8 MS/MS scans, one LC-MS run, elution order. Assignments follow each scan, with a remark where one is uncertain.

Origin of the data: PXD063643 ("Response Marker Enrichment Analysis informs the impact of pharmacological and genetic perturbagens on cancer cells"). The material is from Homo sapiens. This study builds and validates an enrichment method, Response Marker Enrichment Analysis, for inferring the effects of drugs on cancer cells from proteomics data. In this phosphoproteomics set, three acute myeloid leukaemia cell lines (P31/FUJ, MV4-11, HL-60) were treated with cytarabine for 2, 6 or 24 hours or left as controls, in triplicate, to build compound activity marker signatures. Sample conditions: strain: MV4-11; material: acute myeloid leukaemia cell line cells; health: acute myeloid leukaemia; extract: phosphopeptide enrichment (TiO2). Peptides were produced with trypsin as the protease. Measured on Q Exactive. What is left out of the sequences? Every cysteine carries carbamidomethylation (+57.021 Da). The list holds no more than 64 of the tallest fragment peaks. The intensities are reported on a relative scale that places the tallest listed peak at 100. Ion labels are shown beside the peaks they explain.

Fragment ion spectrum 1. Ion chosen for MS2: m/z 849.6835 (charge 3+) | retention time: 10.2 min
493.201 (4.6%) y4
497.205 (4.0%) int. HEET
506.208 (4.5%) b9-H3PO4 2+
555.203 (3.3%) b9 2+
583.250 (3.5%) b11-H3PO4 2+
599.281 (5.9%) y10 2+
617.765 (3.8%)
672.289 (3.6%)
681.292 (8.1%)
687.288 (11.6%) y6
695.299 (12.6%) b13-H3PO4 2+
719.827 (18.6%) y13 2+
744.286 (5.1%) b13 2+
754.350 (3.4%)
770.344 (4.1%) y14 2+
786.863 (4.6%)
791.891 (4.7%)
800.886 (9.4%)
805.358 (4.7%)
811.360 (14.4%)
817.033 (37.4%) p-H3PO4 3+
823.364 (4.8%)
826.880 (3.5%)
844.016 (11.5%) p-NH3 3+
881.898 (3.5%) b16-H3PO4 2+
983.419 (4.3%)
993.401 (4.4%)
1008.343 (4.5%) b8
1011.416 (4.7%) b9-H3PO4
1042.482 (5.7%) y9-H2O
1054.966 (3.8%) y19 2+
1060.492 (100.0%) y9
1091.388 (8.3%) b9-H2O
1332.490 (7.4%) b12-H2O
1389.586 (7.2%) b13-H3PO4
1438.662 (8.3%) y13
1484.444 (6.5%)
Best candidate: RDS(ph)SSHEETPGSHPLYGHGECK
Estimated confidence: tentative
Lower-ranked matches: RDSSS(ph)HEETPGSHPLYGHGECK [speculative]; RDSS(ph)SHEETPGSHPLYGHGECK [speculative]

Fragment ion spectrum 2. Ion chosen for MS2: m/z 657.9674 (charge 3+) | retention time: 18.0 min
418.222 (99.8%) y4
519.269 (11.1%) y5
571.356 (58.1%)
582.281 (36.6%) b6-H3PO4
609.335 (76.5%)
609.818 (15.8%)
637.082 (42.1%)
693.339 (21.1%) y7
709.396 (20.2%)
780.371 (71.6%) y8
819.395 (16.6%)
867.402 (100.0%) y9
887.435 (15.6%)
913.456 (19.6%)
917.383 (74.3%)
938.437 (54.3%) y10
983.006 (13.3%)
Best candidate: KDAPTS(ph)PASVASSSSTPSSK
Estimated confidence: fair
Lower-ranked matches: KDAPT(ph)SPASVASSSSTPSSK [speculative]; KDAPTSPAS(ph)VASSSSTPSSK [speculative]

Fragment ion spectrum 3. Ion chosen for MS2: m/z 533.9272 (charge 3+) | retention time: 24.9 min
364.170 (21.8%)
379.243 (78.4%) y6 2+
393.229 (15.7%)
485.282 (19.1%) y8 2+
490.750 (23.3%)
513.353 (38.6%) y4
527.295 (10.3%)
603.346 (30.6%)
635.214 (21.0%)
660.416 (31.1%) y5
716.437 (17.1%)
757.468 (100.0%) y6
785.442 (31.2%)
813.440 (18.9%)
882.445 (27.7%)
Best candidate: HQPST(ph)PDPFLKPR
Estimated confidence: tentative
Lower-ranked matches: HQPS(ph)TPDPFLKPR [speculative]

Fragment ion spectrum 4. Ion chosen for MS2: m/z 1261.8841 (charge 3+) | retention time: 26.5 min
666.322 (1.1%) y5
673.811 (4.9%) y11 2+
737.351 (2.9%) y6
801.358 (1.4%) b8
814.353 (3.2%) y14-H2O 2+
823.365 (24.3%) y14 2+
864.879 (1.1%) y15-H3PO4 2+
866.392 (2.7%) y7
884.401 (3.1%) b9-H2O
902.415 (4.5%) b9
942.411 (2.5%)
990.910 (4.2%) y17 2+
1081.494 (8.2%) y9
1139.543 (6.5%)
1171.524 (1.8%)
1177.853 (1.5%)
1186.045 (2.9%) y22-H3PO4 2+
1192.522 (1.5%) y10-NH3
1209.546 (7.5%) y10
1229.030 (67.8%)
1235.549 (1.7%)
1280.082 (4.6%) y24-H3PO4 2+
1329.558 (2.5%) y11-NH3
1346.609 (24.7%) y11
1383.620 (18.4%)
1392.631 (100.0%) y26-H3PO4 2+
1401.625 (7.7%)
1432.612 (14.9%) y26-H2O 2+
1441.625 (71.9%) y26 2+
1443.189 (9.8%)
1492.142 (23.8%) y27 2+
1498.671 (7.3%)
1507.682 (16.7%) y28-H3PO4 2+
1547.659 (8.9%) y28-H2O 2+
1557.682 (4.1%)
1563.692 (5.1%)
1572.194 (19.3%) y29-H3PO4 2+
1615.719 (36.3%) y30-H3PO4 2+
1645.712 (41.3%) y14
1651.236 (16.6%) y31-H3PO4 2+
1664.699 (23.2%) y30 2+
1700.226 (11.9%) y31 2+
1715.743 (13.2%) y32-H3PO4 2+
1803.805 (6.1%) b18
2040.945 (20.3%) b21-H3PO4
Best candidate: VGVEASEETPQTSSSSARPGT(ph)PSDHQSQEASQFER
Estimated confidence: good

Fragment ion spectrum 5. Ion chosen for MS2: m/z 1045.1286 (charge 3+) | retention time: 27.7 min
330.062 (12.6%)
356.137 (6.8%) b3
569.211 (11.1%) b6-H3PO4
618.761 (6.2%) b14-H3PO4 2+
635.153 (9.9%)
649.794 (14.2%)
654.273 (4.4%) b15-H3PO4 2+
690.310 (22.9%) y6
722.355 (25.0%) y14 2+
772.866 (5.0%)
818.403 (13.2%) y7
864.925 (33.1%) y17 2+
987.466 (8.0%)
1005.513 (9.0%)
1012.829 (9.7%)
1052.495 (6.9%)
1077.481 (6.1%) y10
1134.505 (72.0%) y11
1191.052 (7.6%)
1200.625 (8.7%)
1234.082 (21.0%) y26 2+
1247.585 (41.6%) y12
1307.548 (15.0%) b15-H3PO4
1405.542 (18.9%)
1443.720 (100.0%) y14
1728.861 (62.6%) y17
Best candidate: SHMSGS(ph)PGPGGSNTAPSTPVIGGSDKPGMEEK
Estimated confidence: fair
Lower-ranked matches: SHMS(ph)GSPGPGGSNTAPSTPVIGGSDKPGMEEK [speculative]

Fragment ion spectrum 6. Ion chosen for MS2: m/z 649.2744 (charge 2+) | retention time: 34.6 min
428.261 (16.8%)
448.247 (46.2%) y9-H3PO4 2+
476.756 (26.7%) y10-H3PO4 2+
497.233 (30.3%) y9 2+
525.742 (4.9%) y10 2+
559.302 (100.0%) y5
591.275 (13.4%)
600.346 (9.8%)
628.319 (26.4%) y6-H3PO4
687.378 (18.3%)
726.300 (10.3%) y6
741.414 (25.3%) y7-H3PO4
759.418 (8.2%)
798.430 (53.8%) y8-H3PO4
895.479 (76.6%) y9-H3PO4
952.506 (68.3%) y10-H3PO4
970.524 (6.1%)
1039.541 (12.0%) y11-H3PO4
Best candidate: CSGPGLS(ph)PGMVR
Estimated confidence: firm

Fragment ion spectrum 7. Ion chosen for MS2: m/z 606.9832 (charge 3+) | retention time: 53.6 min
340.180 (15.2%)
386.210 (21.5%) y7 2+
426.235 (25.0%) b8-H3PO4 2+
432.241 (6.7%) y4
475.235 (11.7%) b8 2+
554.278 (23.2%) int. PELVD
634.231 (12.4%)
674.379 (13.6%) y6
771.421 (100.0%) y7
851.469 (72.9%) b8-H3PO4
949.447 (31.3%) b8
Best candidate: VGRLS(ph)LQDVPELVDAK
Estimated confidence: good

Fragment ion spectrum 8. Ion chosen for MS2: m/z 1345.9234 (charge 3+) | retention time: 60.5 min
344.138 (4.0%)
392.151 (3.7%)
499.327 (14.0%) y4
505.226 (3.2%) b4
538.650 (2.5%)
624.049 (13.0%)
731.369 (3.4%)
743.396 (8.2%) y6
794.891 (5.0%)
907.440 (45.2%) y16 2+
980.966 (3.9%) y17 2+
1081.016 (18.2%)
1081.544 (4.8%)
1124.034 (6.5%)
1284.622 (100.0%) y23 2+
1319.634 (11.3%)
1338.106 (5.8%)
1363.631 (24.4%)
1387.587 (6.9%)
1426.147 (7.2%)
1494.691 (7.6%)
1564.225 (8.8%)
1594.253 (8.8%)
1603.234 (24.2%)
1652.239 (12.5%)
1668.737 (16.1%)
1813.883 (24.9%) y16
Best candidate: IFDEVMGCFSDS(ph)PPQSPTFPEAGHTSLYDEDKVPR
Estimated confidence: tentative
Lower-ranked matches: IFDEVMGCFS(ph)DSPPQSPTFPEAGHTSLYDEDKVPR [speculative]